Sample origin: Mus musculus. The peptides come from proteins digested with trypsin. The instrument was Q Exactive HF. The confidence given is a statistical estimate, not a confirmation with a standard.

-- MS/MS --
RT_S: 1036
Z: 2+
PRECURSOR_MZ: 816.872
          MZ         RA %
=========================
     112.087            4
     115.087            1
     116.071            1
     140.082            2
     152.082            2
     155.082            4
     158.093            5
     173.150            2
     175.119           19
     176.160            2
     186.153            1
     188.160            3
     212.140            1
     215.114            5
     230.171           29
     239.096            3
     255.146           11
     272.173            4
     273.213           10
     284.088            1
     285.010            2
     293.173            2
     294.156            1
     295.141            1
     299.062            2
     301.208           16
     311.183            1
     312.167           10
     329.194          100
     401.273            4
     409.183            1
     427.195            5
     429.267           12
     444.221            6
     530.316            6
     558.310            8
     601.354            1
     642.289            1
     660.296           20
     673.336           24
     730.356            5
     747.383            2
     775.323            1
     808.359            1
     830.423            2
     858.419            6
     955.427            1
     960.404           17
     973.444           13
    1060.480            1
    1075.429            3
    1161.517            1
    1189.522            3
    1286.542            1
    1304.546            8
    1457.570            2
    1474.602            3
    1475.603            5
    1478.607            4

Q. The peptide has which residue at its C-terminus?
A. R, arginine.

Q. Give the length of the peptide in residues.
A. The peptide is 13 residues long.

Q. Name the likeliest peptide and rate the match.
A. (+229.16)-AQEDGQDSEDGPR 0.99

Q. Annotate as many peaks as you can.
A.
329.19,y3
230.17,whole tag
673.34,b4
660.30,y6
175.12,y1
960.40,y9
301.21,b1
973.44,b7
429.27,b2
255.15,y2-NH3
312.17,y3-NH3
273.21,a1
1304.55,b10
558.31,b3
444.22,y4
858.42,b6
530.32,a3
158.09,y1-NH3
427.20,y4-NH3
730.36,b5
401.27,a2
112.09,R-NH3 immonium
272.17,y2
155.08,int(GP)
1075.43,y10
1189.52,b9
830.42,a6
775.32,y7
642.29,y6-H2O
311.18,y3-H2O
955.43,b7-H2O
808.36,p-NH3++
1286.54,b10-H2O
1060.48,b8
1161.52,a9

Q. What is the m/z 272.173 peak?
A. It is y2 at m/z 272.173: the last 2 residues (PR), charge 1+.

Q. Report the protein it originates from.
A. Hepatoma-derived growth factor-related protein 2 (Hdgfl2, Q3UMU9), residues 613 to 625.

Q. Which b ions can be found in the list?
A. b1, b2, b3, b4, b5, b6, b7, b8, b9 and b10.

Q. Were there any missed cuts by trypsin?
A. Zero.